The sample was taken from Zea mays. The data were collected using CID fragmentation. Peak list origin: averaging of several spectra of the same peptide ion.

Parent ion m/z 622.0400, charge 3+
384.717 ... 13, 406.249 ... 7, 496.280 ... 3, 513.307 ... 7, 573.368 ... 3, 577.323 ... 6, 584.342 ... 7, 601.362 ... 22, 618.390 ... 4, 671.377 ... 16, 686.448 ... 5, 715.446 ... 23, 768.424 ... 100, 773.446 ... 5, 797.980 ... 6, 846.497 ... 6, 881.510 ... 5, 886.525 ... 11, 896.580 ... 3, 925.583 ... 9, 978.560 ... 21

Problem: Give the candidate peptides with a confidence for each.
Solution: ATPPPLPVLPIPSAPQLR
Confidence in the match: almost certain

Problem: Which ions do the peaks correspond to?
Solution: 384.717 y(7)²⁺, 496.280 y(4)-NH3, 513.307 y(4), 577.323 b(6), 584.342 y(5), 601.362 internal PPPLPV, 671.377 y(6), 768.424 y(7), 773.446 b(8), 797.980 y(15)²⁺, 846.497 y(16)²⁺, 881.510 y(8), 886.525 b(9), 978.560 y(9)

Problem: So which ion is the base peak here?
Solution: m/z 768.424, ion y(7), the last 7 residues (PSAPQLR), charge 1+.

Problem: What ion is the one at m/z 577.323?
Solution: mz=577.323; ion=b(6); description=the first 6 residues (ATPPPL), charge 1+

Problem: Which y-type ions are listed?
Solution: y4, y5, y6, y7, y8, y9, y15 and y16.

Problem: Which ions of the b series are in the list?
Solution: b6, b8 and b9.